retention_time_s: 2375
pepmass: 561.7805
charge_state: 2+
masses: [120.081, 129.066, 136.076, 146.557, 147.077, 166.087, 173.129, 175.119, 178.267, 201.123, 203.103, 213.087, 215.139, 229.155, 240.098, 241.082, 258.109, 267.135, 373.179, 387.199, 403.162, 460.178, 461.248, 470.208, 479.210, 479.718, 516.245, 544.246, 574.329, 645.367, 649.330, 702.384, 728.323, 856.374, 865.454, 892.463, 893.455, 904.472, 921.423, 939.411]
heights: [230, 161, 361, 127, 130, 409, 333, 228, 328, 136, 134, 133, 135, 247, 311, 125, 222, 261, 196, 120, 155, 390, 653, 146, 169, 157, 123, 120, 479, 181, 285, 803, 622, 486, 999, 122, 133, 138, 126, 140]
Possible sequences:
1. EQYGALGGTAR (0.99)
Formula: C47H75N15O17; Cleavages seen: 6 of 10; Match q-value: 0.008; Protein match: Argininosuccinate lyase (ASL, P04424); Protein positions: 435-445; Observed mass: 1121.546 Da
Ion assignments:
int. GA 129.066
imm(Y) 136.076
y1 175.119
b2-H2O 240.098
b2-NH3 241.082
b2 258.109
y4-NH3 387.199
b3-H2O 403.162
b4-H2O 460.178
y5 461.248
y6 574.329
y7 645.367
y8 702.384
y9 865.454

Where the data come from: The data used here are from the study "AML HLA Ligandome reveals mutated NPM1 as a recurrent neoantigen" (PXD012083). Sample organism: Homo sapiens. Experimental condition: clinical group: acute myeloid leukemia; extract: HLA-bound peptides (immunoprecipitation). The peptides went into the measurement without being digested by a protease. Fragmentation: HCD.